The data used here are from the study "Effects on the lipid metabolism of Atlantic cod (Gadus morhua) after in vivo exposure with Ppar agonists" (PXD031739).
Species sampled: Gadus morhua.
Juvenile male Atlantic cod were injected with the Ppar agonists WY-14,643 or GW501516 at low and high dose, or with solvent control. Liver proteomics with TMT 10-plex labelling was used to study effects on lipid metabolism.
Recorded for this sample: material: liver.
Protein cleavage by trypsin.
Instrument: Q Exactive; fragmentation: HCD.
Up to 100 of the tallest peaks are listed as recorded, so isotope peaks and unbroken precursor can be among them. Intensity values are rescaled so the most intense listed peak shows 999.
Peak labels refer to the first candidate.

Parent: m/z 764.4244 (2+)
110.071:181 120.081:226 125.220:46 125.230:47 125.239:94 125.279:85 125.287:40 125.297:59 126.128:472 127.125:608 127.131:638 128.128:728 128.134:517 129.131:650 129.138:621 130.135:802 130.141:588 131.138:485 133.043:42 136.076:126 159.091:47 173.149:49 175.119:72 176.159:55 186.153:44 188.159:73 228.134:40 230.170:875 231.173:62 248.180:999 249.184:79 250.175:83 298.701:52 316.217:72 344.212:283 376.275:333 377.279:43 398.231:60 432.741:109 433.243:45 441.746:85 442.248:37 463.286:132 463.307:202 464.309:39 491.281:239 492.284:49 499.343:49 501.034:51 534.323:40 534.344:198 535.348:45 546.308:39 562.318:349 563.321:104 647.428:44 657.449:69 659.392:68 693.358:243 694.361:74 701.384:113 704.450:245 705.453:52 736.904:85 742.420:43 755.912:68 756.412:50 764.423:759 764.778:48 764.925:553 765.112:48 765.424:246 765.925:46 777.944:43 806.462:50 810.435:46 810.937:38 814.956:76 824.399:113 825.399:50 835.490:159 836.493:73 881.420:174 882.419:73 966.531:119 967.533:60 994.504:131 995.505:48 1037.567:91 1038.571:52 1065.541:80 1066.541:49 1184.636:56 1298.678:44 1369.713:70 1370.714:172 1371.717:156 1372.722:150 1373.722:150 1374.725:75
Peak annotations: y1+ = 376.275, y2+ = 463.307, y3+ = 534.344, y4+ = 647.428, y5+ = 704.450, y6+ = 835.490, y7+ = 966.531, y8+ = 1037.567, y9+ = 1184.636, b1+ = 344.212, b2+ = 491.281, b3+ = 562.318, b4+ = 693.358, b5+ = 824.399, b6+ = 881.420, b7+ = 994.504, b8+ = 1065.541, a1+ = 316.217, a2+ = 463.286, a3+ = 534.323, prec-NH3++ = 755.912, prec++ = 764.423, Imm-F = 120.081, tag ion = 230.170, reporter ion = 126.128, reporter ion = 127.125, reporter ion = 127.131, reporter ion = 128.128, reporter ion = 128.134, reporter ion = 129.131, reporter ion = 129.138, reporter ion = 130.135, reporter ion = 130.141, reporter ion = 131.138, tag ion M+1 = 231.173, y1+ M+1 = 377.279, y2+ M+1 = 464.309, b2+ M+1 = 492.284, y3+ M+1 = 535.348, b3+ M+1 = 563.321, b4+ M+1 = 694.361, y5+ M+1 = 705.453, prec-NH3++ M+1 = 756.412, prec++ M+1 = 764.925, prec++ M+2 = 765.424, prec++ M+3 = 765.925, b5+ M+1 = 825.399, y6+ M+1 = 836.493, b6+ M+1 = 882.419, y7+ M+1 = 967.533, b7+ M+1 = 995.505, y8+ M+1 = 1038.571, b8+ M+1 = 1066.541
Call: [TMT6plex]-NFAMMGLASK[TMT6plex]
Assignment confidence: 0.99
Competing matches: none in contention
Modifications: a TMT 6/10/11-plex tag on the N-terminus and a TMT 6/10/11-plex tag on K10
Molecular formula: C62[13C]8H116N14[15N]2O17S2
Calculated mass: 1526.8355 Da
Precursor error: -0.8 ppm
Share of listed intensity explained: 75%
Bond coverage: 9 of 9
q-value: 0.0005
Protein: E1 ubiquitin-activating enzyme (uba1, A0A8C5C4J7)